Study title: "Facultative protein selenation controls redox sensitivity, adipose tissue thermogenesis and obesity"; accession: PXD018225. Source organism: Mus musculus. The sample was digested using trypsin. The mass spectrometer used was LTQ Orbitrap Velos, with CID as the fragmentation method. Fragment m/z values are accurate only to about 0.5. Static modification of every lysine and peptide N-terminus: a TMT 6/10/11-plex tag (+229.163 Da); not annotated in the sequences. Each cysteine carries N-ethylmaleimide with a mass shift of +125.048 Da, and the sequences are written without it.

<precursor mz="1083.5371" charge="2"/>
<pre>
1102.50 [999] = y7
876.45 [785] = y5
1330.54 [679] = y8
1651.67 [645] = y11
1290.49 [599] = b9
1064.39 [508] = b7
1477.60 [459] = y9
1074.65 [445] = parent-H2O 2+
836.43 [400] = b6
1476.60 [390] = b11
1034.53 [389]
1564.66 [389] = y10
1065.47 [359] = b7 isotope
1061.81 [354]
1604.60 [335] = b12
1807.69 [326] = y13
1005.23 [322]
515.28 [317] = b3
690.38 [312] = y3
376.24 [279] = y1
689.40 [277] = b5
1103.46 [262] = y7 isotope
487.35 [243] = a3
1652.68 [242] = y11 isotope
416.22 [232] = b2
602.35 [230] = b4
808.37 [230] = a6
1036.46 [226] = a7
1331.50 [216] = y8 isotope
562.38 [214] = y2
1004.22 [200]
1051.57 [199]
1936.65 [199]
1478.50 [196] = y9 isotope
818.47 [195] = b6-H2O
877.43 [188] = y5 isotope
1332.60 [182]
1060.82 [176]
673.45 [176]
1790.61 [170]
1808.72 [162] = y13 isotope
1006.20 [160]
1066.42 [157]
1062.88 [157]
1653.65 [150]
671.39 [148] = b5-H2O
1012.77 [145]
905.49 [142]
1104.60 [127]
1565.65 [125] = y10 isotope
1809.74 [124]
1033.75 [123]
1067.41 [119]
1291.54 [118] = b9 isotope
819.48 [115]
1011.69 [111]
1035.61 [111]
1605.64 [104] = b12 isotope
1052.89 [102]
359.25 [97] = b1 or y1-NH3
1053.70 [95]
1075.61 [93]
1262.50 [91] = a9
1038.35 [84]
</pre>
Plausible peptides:
- EGVSSFCPEGEQWK: 99%
Calculated monoisotopic mass: 2165.0505 Da; Precursor mass error: +4.2 ppm; Share of listed intensity explained: 73%; Bond coverage: 11 of 13; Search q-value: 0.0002; Species: Mus musculus; Neutral mass: 2165.060 Da